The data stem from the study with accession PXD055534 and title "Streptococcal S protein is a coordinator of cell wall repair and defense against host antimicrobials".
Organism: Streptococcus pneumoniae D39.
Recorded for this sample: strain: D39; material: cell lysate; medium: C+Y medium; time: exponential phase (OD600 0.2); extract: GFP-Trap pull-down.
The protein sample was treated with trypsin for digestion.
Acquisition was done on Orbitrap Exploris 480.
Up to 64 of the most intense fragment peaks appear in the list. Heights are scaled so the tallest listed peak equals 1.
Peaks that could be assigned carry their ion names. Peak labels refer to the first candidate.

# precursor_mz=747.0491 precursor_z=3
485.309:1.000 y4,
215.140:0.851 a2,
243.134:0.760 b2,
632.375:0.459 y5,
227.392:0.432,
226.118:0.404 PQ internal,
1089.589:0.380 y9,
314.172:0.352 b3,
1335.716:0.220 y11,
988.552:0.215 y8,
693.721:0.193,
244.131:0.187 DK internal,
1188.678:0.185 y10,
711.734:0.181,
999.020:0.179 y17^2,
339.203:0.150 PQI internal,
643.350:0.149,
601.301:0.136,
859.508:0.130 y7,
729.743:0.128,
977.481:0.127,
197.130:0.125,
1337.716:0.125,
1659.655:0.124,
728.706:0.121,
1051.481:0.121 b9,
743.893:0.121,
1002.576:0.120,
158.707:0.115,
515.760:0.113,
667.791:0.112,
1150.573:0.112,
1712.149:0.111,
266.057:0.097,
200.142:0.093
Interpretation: LEAMTDDKFVTENIFPQIK
Confidence in the match: high
Elemental formula: C101H159N23O32S; Mass error: +0.6 ppm; Explained intensity: 66%; Backbone bonds with an ion: 9 of 18; Protein match: Glutamate--tRNA ligase (gltX, Q04IA3); Protein positions: 413-431; Observed mass: 2238.125 Da; Residues the ladder does not order: L1-E2, M4-K8, N13-I14, P16-K19